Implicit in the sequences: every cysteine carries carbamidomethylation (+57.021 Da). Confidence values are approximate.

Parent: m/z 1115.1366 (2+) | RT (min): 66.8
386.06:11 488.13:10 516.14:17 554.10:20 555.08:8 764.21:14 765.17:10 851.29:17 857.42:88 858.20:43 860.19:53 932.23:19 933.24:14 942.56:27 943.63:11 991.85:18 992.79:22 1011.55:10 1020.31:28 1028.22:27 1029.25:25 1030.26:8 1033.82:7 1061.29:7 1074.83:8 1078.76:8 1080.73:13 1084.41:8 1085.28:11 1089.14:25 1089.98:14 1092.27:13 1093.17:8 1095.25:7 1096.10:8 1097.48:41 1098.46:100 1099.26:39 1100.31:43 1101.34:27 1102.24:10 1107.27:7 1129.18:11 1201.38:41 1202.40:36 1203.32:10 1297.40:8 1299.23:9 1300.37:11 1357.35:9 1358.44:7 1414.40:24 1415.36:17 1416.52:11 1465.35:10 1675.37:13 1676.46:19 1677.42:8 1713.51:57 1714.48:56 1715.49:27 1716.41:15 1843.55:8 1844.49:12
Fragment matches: 386.06 (y4); 554.10 (y6 +PA); 764.21 (y8 +PL); 932.23 (y10 +PA); 1100.31 (y12 +PA); 1201.38 (y13 +T); 1300.37 (y14 +V); 1357.35 (y15 +G); 1414.40 (y16 +G); 1713.51 (y19 +PTT); 857.42 (y19 2+); 942.56 (y21 2+ +GL); 991.85 (y22 2+ +V); 516.14 (b5); 1028.22 (b11); 1129.18 (b12 +T); 1297.40 (b14 +PA); 1465.35 (b16 +PA); 1843.55 (b20); 1061.29 (b23-H2O 2+); 488.13 (a5); 555.08 (y6 M+1); 1101.34 (y12 M+1); 1202.40 (y13 M+1); 1358.44 (y15 M+1); 1415.36 (y16 M+1); 1714.48 (y19 M+1)
Rank 1: VFVGLPTTGGVTPAPAPLPAPAKA
ID confidence: 0.99
Close rivals: none close
Mods: none
Calculated monoisotopic mass: 2228.2569 Da
Share of listed intensity explained: 48%
Backbone bonds with an ion: 12 of 23
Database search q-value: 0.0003
Precursor neutral mass: 2228.259 Da

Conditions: Enzyme: trypsin. The spectra were recorded with CID fragmentation. Fragment tolerance: 0.5 m/z.